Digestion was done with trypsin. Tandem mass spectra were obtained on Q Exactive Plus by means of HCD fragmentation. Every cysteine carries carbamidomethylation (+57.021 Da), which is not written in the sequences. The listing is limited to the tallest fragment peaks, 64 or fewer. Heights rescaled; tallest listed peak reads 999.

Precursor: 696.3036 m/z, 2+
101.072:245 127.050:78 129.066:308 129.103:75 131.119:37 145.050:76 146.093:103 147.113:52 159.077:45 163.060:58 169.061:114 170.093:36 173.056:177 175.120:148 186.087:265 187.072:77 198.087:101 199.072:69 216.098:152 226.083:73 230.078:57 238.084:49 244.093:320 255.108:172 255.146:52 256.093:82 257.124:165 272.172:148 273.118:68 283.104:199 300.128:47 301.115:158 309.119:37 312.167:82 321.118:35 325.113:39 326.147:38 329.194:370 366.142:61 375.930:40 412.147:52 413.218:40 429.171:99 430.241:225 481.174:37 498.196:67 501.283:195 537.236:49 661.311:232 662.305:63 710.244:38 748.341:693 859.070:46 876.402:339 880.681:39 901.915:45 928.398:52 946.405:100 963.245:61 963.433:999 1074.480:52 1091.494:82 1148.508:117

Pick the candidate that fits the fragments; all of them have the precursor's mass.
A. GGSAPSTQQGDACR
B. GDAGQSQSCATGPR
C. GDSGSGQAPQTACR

B - GDAGQSQSCATGPR. b and y ion matches: 2 for A, 15 for B and 2 for C.

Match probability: 99%
Labelled peaks:
y9: 963.43
y7: 748.34
y3: 329.19
y8: 876.40
b3: 244.09
internal-AG: 129.07
internal-GQ: 186.09
Q immonium: 101.07
y6: 661.31
y4: 430.24
b4-H2O: 283.10
y5: 501.28
b2: 173.06
internal-AGQ: 257.12
b4: 301.12
a3: 216.10
y1: 175.12
y2: 272.17
y11: 1148.51
y9-NH3: 946.41
b5: 429.17
y3-NH3: 312.17
y10: 1091.49
internal-DA: 187.07
b3-H2O: 226.08
a4: 273.12
b6-H2O: 498.20
y6 isotope: 662.31
y2-NH3: 255.15
b5-NH3: 412.15
internal-TG: 159.08
y4-NH3: 413.22